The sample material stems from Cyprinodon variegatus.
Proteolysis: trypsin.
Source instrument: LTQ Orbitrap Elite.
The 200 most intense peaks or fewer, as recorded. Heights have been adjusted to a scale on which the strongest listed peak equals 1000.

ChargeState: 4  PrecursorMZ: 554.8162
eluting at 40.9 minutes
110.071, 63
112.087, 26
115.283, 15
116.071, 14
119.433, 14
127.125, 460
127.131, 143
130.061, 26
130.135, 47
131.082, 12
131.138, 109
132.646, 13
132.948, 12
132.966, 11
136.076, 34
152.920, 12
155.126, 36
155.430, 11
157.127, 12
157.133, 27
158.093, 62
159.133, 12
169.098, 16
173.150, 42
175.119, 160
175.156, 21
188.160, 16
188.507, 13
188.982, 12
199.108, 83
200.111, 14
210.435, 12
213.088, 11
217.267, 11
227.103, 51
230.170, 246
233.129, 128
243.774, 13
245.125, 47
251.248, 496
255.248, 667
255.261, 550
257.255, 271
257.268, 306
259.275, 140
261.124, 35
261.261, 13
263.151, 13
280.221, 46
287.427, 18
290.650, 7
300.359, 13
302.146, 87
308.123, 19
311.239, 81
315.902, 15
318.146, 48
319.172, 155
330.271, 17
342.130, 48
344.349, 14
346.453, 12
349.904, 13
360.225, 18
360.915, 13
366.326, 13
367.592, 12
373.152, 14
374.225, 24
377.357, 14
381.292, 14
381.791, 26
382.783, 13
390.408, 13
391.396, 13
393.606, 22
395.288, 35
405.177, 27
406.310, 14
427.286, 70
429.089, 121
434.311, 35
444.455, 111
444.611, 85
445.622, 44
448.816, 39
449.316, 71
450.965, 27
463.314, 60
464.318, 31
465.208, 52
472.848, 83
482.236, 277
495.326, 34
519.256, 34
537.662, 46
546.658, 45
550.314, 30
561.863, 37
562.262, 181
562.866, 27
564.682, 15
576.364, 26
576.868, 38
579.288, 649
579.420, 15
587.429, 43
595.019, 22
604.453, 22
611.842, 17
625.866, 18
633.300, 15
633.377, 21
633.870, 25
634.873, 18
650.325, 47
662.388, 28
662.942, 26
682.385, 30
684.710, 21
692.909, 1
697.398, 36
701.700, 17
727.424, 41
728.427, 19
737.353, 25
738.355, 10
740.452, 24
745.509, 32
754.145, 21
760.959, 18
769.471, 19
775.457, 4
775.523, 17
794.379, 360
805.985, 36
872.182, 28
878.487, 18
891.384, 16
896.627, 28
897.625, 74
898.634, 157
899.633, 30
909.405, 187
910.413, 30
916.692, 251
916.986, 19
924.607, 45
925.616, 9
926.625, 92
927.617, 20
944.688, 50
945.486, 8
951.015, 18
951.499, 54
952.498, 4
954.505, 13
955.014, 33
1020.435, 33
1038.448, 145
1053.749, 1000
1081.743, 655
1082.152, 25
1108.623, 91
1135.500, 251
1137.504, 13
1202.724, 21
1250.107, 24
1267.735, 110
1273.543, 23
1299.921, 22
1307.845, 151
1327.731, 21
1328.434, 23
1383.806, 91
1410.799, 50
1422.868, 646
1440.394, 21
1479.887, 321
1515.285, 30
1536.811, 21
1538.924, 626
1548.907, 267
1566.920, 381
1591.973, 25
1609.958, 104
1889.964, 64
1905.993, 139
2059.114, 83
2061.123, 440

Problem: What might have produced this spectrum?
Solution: [TMT6plex]-K[TMT6plex]K[TMT6plex]HPEDGSAPYGSR - 99%

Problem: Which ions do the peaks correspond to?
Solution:
- 110.071: imm(H)
- 112.087: imm(R-NH3)
- 127.125: reporter
- 127.131: reporter
- 130.135: reporter
- 131.138: reporter
- 136.076: imm(Y)
- 158.093: y1-NH3
- 169.098: AP internal
- 175.119: y1
- 199.108: PE-CO internal
- 200.111: PE-CO internal M+1
- 227.103: PE internal
- 230.170: tag ion
- 233.129: PY-CO internal
- 245.125: y2-NH3
- 261.124: PY internal
- 302.146: y3-NH3
- 308.123: YGS internal
- 318.146: PYG internal
- 319.172: y3
- 342.130: PED internal
- 393.606: b4+++
- 405.177: PYGS internal
- 465.208: y4-NH3
- 472.848: b2++
- 482.236: y4
- 495.326: K[TMT6plex]H internal
- 546.658: b9+++
- 550.314: prec-H2O++++
- 562.262: y5-NH3
- 579.288: y5
- 587.429: b1
- 633.300: y6-NH3
- 650.325: y6
- 737.353: y7
- 738.355: y7 M+1
- 740.452: b7++
- 775.457: b8-NH3++
- 794.379: y8
- 909.405: y9
- 910.413: y9 M+1
- 916.692: a2
- 944.688: b2
- 1020.435: y10-H2O
- 1038.448: y10
- 1053.749: a3
- 1081.743: b3
- 1108.623: prec++
- 1135.500: y11
- 1307.845: b5
- 1422.868: b6
- 1479.887: b7
- 1538.924: a8
- 1548.907: b8-H2O
- 1566.920: b8

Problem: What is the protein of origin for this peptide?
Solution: Fructose-1,6-bisphosphatase 1 (A0A3Q2C6C7), residues 254 to 267; number of other genes with the same peptide: 1.

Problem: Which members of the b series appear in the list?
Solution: b1, b2, b3, b4, b5, b6, b7, b8 and b9.

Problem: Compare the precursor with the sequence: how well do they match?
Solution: Error +1.8 ppm vs. calculated m/z 554.8152.

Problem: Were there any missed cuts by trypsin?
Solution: The enzyme failed to cut after K1 and K2, giving a count of 2.